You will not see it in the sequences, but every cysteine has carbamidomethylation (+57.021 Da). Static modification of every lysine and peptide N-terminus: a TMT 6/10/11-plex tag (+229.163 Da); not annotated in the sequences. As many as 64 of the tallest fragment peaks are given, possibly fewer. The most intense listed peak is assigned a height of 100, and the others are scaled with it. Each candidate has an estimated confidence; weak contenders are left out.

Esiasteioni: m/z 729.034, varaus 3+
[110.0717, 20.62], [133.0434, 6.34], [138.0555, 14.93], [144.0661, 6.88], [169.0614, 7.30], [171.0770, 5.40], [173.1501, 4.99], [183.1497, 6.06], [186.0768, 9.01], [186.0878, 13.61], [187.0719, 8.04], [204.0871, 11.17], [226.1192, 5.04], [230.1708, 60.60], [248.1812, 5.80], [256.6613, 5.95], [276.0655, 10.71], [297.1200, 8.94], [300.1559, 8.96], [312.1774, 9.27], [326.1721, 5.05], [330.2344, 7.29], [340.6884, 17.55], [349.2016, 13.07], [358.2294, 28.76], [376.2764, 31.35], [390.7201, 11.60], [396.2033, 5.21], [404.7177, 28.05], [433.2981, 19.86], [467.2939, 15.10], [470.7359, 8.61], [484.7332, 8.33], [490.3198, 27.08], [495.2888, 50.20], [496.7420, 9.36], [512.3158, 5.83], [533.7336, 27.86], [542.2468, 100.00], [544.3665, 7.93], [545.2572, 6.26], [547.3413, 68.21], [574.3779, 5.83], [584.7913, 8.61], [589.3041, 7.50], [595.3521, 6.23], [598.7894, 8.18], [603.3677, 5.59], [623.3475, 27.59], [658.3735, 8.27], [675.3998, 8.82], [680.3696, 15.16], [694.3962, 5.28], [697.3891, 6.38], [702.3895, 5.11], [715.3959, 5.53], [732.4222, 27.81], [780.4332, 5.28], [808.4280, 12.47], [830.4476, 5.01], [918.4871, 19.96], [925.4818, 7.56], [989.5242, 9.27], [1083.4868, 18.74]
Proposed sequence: QHQGQCDLAGEGQGGGK (prob. 99%)
Modified residues: only the fixed ones; Elemental formula: C83[13C]8H147N27[15N]2O31S; Explained intensity: 78%; Bond coverage: 15 of 16; Protein: Elongation factor-like GTPase 1 (Efl1, Q8C0D5); Protein's organism: Mus musculus; Precursor neutral mass: 2184.080 Da
Peak labels: 110.0717 [imm H] | 133.0434 [imm C(cam)] | 169.0614 [GE-18 internal] | 186.0878 [QG internal] | 187.0719 [GE internal] | 230.1708 [tag ion] | 276.0655 [CD internal] | 300.1559 [DLA internal] | 312.1774 [b3^2] | 330.2344 [a1] | 340.6884 [b4^2] | 358.2294 [b1] | 376.2764 [y1] | 396.2033 [b5-17^2] | 404.7177 [b5^2] | 433.2981 [y2] | 467.2939 [a2] | 484.7332 [b6^2] | 490.3198 [y3] | 495.2888 [b2] | 533.7336 [b7-17^2] | 542.2468 [b7^2] | 547.3413 [y4] | 595.3521 [a3] | 598.7894 [b8^2] | 623.3475 [b3] | 658.3735 [y5-17] | 675.3998 [y5] | 680.3696 [b4] | 715.3959 [y6-17] | 732.4222 [y6] | 780.4332 [a5] | 808.4280 [b5] | 918.4871 [y8] | 989.5242 [y9] | 1083.4868 [b7]

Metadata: The material is from Mus musculus. Experimental condition: strain: C57BL/6J; material: pancreatic islets.